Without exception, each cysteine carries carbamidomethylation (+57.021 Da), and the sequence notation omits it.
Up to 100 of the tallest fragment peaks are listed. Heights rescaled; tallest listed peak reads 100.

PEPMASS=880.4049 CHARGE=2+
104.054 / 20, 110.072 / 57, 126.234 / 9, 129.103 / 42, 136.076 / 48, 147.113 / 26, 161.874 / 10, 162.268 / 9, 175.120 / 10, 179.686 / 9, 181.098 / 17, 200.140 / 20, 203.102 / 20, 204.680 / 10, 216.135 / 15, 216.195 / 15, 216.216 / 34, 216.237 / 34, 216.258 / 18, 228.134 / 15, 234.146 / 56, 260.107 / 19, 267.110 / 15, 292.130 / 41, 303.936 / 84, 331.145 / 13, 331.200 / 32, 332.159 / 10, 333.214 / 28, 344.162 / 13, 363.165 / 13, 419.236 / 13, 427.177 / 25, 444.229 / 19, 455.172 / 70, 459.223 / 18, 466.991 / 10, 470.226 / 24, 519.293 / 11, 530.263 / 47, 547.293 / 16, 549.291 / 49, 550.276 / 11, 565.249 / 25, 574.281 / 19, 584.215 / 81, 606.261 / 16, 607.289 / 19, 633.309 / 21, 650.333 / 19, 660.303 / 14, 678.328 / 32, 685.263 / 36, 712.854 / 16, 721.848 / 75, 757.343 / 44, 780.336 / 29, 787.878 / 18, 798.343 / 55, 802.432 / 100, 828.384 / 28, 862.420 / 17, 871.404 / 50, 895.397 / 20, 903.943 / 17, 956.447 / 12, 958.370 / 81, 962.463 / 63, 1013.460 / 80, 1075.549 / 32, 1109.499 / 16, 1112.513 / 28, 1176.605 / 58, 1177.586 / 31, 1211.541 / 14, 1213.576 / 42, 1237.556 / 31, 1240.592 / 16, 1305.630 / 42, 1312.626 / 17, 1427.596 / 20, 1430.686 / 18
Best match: DAMHETLCPGVTDVSK
ID confidence: firm, 99%
Chemical formula: C72H118N20O27S2 | Calculated monoisotopic mass: 1758.7917 Da | Intensity explained: 49% | Organism: Mus musculus | Observed mass: 1758.795 Da | Specificity: one end was not made by the enzyme | Order taken from the database: D1-M3, P9-V11, T12-D13
Annotation: 147.113 [y1]; 234.146 [y2]; 333.214 [y3]; 549.291 [y5]; 802.432 [y8]; 962.463 [y9]; 1075.549 [y10]; 1176.605 [y11]; 1305.630 [y12]; 721.848 [y13++]; 455.172 [b4]; 584.215 [b5]; 685.263 [b6]; 798.343 [b7]; 958.370 [b8]; 606.261 [b11++]; 1427.596 [b13]; 129.103 [y1-H2O]; 216.135 [y2-H2O]; 712.854 [y13-H2O++]; 780.336 [b7-H2O]; 427.177 [a4]; 871.404 [parent-H2O++]; 267.110 [internal-HE]; 470.226 [internal-PGVTD]; 104.054 [imm M]; 110.072 [imm H]

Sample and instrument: The sample was taken from Mus musculus. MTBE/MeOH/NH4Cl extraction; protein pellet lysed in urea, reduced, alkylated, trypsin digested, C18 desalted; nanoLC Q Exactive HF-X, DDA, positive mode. Experimental condition: genotype: wild type; health: healthy. Protease: trypsin. Instrument = Q Exactive HF-X; fragmentation = HCD.